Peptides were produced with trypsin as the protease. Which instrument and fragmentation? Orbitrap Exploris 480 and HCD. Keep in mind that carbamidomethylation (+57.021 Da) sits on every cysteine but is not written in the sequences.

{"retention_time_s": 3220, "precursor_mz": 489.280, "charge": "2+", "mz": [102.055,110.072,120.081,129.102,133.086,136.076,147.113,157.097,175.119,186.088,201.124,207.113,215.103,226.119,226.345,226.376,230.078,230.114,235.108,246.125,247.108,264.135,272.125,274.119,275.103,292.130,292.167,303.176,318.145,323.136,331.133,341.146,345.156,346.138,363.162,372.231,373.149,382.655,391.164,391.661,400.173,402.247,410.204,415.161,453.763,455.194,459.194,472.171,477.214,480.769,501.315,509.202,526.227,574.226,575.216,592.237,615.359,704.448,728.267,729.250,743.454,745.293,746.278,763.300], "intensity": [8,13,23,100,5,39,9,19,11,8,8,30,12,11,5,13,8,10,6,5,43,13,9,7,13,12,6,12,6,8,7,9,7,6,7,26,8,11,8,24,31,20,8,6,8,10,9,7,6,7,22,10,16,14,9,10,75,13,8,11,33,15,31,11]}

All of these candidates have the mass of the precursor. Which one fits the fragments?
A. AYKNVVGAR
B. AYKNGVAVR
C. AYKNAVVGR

A, sequence AYKNVVGAR. Matching the b and y ions to the spectrum gives 9 for A, 7 for B and 7 for C.

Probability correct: 99%
Fragment assignments: 136.08 [imm. Y] | 175.12 [y1] | 207.11 [a2] | 235.11 [b2] | 303.18 [y3] | 372.23 [y7^2] | 402.25 [y4] | 453.76 [y8^2] | 480.77 [prec-NH3^2] | 501.32 [y5] | 615.36 [y6] | 743.45 [y7]